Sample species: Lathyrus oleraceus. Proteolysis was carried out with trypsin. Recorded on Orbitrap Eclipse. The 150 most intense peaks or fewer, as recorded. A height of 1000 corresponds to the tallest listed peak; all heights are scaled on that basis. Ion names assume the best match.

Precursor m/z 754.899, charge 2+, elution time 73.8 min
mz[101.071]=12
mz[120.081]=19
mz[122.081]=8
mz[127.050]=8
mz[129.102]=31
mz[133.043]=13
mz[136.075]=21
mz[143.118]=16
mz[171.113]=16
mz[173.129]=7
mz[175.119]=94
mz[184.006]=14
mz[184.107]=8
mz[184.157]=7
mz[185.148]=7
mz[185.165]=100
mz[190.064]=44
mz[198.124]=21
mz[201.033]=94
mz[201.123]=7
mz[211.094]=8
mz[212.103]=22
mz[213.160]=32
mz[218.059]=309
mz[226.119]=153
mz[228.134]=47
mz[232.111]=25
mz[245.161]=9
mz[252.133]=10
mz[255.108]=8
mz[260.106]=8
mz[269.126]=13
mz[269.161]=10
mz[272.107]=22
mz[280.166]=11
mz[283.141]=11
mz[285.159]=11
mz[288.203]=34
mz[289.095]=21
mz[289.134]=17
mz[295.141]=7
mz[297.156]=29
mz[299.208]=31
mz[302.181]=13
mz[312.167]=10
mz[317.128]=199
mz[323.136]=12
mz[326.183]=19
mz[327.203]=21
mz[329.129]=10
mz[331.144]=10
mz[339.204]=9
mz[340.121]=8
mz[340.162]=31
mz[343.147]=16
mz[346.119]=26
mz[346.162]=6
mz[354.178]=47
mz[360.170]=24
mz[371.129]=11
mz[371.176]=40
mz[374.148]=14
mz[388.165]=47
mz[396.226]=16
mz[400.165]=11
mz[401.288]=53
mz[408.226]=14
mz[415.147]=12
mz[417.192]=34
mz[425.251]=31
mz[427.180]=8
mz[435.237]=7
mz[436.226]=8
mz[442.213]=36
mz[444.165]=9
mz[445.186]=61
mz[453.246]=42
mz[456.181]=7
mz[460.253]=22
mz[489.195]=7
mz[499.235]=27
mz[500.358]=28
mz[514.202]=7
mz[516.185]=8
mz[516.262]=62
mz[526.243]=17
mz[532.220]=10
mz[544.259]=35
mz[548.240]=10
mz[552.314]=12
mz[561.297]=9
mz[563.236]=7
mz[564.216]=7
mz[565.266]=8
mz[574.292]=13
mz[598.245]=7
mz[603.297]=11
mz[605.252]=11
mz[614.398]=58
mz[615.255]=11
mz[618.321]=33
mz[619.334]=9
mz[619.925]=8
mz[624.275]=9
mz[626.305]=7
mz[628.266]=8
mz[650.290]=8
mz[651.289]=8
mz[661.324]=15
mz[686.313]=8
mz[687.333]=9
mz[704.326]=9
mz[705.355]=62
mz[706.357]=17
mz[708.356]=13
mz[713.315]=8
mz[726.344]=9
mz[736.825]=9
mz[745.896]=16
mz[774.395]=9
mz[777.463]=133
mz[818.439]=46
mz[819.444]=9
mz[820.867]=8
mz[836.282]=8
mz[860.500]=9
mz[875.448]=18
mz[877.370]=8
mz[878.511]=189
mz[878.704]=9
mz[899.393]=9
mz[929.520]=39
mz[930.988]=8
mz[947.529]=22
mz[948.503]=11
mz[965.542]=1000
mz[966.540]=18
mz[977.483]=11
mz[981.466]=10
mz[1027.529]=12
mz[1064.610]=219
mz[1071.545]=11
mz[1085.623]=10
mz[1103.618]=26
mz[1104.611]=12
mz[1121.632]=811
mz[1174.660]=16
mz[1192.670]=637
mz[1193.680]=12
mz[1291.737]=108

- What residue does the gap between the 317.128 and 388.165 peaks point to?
  Gap of 71.037 observed, consistent with residue mass 71.037 for alanine (A).

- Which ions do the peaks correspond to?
  y1 +R 175.119, y2 +L 288.203, y3 +L 401.288, y4 +V 500.358, y5 +N 614.398, y6 +Y 777.463, y7 +T 878.511, y8 +S 965.542, y9 +V 1064.610, y10 +G 1121.632, y11 +A 1192.670, y12 +V 1291.737, b2 +GC(+57.02) 218.059, b3 +V 317.128, b4 +A 388.165, b5 +G 445.186, b6 +V 544.259, y7-H2O 860.500, y8-H2O 947.529, y10-H2O 1103.618, y10-H2O++ 552.314, y11-H2O 1174.660, b5-H2O 427.180, b6-H2O 526.243, a2 190.064, a3 289.134, a4 360.170, a5 417.192, a6 516.262, precursor-H2O++ 745.896, internal VA-CO 143.118, internal VA 171.113, internal VL-CO 185.165, internal VL 213.160, internal VAG 228.134, internal C(+57.02)V-CO 232.111, internal C(+57.02)V 260.106, internal NVL 327.203, internal C(+57.02)VA 331.144, imm(C(cam)) 133.043, imm(Y) 136.075, y8 isotope 966.540, y11 isotope 1193.680

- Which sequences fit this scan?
  GC(+57.02)VAGVSTYNVLLR [very high]

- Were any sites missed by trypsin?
  No, none.

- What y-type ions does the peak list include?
  y1, y2, y3, y4, y5, y6, y7, y8, y9, y10, y11 and y12.

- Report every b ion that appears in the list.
  b2, b3, b4, b5 and b6.